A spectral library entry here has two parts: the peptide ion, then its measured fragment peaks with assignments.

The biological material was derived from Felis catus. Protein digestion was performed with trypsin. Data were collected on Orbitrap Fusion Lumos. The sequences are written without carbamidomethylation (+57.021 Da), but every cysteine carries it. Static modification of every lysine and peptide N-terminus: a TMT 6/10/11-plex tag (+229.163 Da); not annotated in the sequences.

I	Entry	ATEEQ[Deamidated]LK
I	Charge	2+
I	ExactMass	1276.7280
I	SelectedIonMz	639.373
#mass | Abundance | ion
230.17 | 100 | whole tag
1120.62 | 66 | 
789.39 | 42 | b5
1123.62 | 37 | 
376.28 | 36 | y1
1119.62 | 35 | 
489.36 | 28 | y2
301.21 | 28 | b1
660.34 | 26 | b4
977.54 | 26 | y6
1048.58 | 23 | 
902.47 | 22 | b6
273.21 | 19 | a1
630.37 | 18 | precursor-H2O^2
531.30 | 17 | b3
618.41 | 16 | y3
747.45 | 15 | y4
761.39 | 14 | a5
888.46 | 14 | 
402.26 | 12 | b2
178.21 | 10 | 
632.35 | 10 | a4
876.49 | 10 | y5
1102.59 | 10 | 
920.48 | 10 | 
248.18 | 9 | 
362.21 | 8 | 
503.30 | 8 | a3
175.12 | 7 | 
624.38 | 7 | 
1105.61 | 7 | 
175.16 | 7 | 
390.20 | 6 | 
188.16 | 6 | 
874.48 | 6 | a6
617.36 | 6 | 
173.15 | 6 | 
887.46 | 5 | 
890.44 | 4 | 
777.35 | 4 | 
//
Confidence: almost certain, 99%

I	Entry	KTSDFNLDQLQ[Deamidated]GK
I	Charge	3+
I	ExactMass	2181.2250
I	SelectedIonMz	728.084
#mass | Abundance | ion
178.21 | 100 | 
691.39 | 96 | 
445.77 | 90 | b4^2
230.17 | 88 | whole tag
690.88 | 86 | 
562.34 | 76 | y3
433.30 | 76 | y2
576.83 | 66 | 
576.33 | 45 | b6^2
690.39 | 42 | b8^2
248.18 | 41 | 
376.28 | 38 | y1
633.37 | 30 | 
754.91 | 27 | b9^2 M+1
786.46 | 23 | y5-NH3
675.43 | 22 | y4
519.81 | 21 | 
919.51 | 21 | 
544.33 | 20 | y3-H2O
754.41 | 18 | b9^2
1152.65 | 18 | b6 M+1
804.48 | 18 | 
577.82 | 16 | 
890.54 | 16 | b4
891.53 | 16 | 
722.75 | 16 | 
682.87 | 15 | 
699.40 | 15 | 
1151.65 | 15 | b6
918.51 | 14 | y6
1014.05 | 13 | 
1380.77 | 12 | 
741.42 | 12 | 
619.38 | 12 | 
562.83 | 12 | 
1663.19 | 11 | 
803.48 | 11 | y5
746.91 | 11 | 
136.08 | 11 | 
958.06 | 11 | 
//
Confidence: almost certain, 99%